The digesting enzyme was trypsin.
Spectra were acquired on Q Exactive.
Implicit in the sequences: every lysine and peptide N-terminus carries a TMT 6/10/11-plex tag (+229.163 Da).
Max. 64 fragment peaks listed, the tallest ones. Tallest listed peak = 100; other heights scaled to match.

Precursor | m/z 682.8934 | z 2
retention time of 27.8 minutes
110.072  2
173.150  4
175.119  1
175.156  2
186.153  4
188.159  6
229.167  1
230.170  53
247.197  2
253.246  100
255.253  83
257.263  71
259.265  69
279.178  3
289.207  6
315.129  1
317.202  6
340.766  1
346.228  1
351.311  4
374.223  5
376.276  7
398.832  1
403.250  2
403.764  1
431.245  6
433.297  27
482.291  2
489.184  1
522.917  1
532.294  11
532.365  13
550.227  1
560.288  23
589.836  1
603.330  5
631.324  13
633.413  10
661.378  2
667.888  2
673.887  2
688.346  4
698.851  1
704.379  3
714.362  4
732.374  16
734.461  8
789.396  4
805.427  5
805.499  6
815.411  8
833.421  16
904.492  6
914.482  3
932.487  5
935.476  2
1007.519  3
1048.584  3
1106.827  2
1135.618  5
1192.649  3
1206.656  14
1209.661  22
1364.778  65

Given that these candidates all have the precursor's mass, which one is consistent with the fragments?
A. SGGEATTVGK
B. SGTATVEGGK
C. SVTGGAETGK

Answer: A
Count of matched b and y ions: 16 for A, 6 for B and 5 for C.

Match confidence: 0.99
Identified fragments: cleaved tag (230.17); a(1) (289.21); int(GGEA) (315.13); b(1) (317.20); a(2) (346.23); b(2) (374.22); y(1) (376.28); y(6)++ (403.25); b(3) (431.25); y(2) (433.30); a(4) (532.29); y(3) (532.37); b(4) (560.29); a(5) (603.33); b(5) (631.32); y(4) (633.41); precursor-H2O++ (673.89); a(6) (704.38); b(6)-H2O (714.36); b(6) (732.37); y(5) (734.46); a(7) (805.43); y(6) (805.50); b(7)-H2O (815.41); b(7) (833.42); a(8) (904.49); b(8)-H2O (914.48); b(8) (932.49); y(9) (1048.58); precursor (1364.78)